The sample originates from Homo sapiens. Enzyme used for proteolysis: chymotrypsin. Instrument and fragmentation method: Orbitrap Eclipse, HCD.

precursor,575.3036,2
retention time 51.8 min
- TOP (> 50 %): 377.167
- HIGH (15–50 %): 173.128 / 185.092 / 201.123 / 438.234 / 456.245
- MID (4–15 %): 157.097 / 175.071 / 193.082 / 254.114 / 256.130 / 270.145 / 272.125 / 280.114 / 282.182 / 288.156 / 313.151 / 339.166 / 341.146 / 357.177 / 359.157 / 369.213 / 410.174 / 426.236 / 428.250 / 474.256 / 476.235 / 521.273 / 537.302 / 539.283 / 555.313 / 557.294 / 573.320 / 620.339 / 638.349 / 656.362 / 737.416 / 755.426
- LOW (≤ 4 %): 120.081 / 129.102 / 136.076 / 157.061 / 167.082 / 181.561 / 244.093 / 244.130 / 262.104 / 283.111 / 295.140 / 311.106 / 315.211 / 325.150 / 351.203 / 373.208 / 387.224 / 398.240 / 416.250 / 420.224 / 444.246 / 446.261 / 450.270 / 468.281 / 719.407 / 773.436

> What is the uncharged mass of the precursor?
Neutral mass: 1148.593 Da; formula: (m/z − 1.00728) × 2.

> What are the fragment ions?
internal PS-28 = 157.097, internal PS-18 = 167.082, a2 = 173.128, y2-18 = 175.071, internal PS = 185.092, y2 = 193.082, b2 = 201.123, internal PSS-18 = 254.114, y3-18 = 262.104, b3-18 = 270.145, internal PSS = 272.125, y3 = 280.114, b3 = 288.156, b4-18 = 357.177, y4-18 = 359.157, internal SSVV = 373.208, y4 = 377.167, internal LSSV = 387.224, a5 = 446.261, b5-18 = 456.245, b5 = 474.256, y5 = 476.235, b6-18 = 555.313, b6 = 573.320, b7-18 = 656.362, b8-18 = 755.426, b8 = 773.436

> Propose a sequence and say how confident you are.
SLSSVVTVPSSS
Probability: 99%
Could also be: none found

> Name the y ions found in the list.
y2, y3, y4 and y5.

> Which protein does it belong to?
Immunoglobulin gamma-1 heavy chain (P0DOX5), residues 183 to 194 (shared; other genes: 3).

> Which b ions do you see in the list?
b2, b3, b5, b6 and b8.